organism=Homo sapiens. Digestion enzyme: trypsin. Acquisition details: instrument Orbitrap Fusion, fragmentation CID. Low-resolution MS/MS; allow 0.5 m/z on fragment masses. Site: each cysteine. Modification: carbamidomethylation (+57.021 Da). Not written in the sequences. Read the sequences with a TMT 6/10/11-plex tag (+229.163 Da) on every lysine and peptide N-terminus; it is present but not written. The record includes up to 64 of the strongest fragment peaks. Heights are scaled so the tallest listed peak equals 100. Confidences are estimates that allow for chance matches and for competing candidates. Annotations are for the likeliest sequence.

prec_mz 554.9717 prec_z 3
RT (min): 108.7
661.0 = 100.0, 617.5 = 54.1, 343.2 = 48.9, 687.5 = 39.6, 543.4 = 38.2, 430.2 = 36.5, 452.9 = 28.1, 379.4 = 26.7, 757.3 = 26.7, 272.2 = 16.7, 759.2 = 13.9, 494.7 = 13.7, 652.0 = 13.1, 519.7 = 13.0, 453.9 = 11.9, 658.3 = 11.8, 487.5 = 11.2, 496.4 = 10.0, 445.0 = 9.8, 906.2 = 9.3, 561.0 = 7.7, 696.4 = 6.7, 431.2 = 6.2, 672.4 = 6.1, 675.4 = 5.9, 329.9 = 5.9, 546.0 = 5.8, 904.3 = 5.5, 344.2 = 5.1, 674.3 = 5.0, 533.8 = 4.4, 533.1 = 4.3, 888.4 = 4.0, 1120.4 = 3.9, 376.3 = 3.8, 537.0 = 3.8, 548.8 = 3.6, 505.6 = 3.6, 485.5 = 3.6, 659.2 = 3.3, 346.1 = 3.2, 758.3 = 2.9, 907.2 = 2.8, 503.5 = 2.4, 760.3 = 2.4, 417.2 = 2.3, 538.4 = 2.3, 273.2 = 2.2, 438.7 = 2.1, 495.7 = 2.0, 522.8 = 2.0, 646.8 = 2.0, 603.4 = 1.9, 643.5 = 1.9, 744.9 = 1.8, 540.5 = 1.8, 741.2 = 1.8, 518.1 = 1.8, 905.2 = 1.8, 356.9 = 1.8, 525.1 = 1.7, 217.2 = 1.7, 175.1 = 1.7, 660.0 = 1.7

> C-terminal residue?
The residue is arginine (R).

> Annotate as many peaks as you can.
y2: 272.2
y3: 343.2
y4: 430.2
y5: 543.4
y6: 672.4
y7: 759.2
y8: 906.2
y9 2+: 503.5
b4: 658.3
b5: 757.3
b5 2+: 379.4
b6 2+: 452.9
b7 2+: 496.4
b8: 1120.4
b9 2+: 617.5
b10 2+: 661.0
b11 2+: 696.4
y8-H2O: 888.4
b7-H2O 2+: 487.5
b10-H2O 2+: 652.0
b11-H2O 2+: 687.5
a2: 417.2
y9-NH3 2+ or y9-H2O 2+: 494.7
y4 iso1: 431.2
b4 iso1: 659.2
b5 iso1: 758.3
y7 iso1: 760.3
y8 iso1: 907.2

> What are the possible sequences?
TNVNVFSELSAPR
Chance of being right: 0.99
Alternatives: nothing close

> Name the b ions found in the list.
b4, b5, b6, b7, b8, b9, b10 and b11.